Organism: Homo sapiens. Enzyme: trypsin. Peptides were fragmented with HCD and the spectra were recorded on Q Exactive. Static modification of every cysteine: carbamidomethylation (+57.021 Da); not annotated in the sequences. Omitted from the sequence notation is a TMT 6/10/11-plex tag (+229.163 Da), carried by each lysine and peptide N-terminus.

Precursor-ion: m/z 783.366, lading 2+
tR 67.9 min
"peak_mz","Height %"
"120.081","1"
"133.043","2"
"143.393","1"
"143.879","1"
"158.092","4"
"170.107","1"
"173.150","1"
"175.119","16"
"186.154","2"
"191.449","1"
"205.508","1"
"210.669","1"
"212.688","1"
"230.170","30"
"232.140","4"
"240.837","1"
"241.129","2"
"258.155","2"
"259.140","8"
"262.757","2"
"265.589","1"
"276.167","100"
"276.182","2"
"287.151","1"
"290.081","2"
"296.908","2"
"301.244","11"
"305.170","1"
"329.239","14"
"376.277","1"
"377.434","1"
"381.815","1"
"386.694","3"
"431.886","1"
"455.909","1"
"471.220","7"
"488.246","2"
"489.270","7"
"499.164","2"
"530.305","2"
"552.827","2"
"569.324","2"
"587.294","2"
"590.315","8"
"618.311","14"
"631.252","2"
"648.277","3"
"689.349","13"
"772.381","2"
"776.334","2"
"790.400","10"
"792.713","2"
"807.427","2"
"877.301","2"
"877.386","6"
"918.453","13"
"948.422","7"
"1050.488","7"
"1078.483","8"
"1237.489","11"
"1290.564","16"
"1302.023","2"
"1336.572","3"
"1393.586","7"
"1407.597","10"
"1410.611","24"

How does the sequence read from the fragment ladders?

The precursor has m/z 783.366 and charge 2+, which gives a neutral mass of 1564.717 Da.

The y series is read from the C-terminus and starts from water plus a proton (19.018):
y1 175.119: +156.101 = R
y2 276.167: +101.048 = T
y4 488.246: +212.079 = possibly D + P
y5 648.277: +160.031 = C(+57.02)
y6 776.334: +128.057 = Q
y7 877.386: +101.052 = T
y8 948.422: +71.036 = A
y10 1237.489: +289.067 = possibly C(+57.02) + E
MH+ - last y ion: 328.24 = V with the terminal +229.16

Start at 1.007 (a proton) and follow the b series from the N-terminus:
b1 329.239: +328.232 = V with the terminal +229.16
b2 489.270: +160.031 = C(+57.02)
b3 618.311: +129.041 = E
b4 689.349: +71.038 = A
b5 790.400: +101.051 = T
b6 918.453: +128.053 = Q
b7 1078.483: +160.030 = C(+57.02)
b9 1290.564: +212.081 = possibly D + P
Gap from the last b ion to MH+ - H2O: 257.15 = possibly R + T

These singly charged ions give only part of the sequence: VCEATQC(212.081 Da)TR.

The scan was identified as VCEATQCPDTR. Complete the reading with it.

Gap 212.081 -> PD (212.080)
Its calculated mass is 1564.718 Da, and the precursor gives 1564.717.

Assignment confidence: near certain, 99%
What each peak is: Imm-C(cam) 133.043 | y1-NH3 158.092 | y1 175.119 | cleaved tag 230.170 | y2-H2O 258.155 | y2-NH3 259.140 | y2 276.167 | CE internal 290.081 | a1 301.244 | b1 329.239 | y4-NH3 471.220 | y4 488.246 | b2 489.270 | a3 590.315 | b3 618.311 | y5-NH3 631.252 | y5 648.277 | b4 689.349 | b5-H2O 772.381 | y6 776.334 | b5 790.400 | y7 877.386 | b6 918.453 | y8 948.422 | a7 1050.488 | b7 1078.483 | y10 1237.489 | b9 1290.564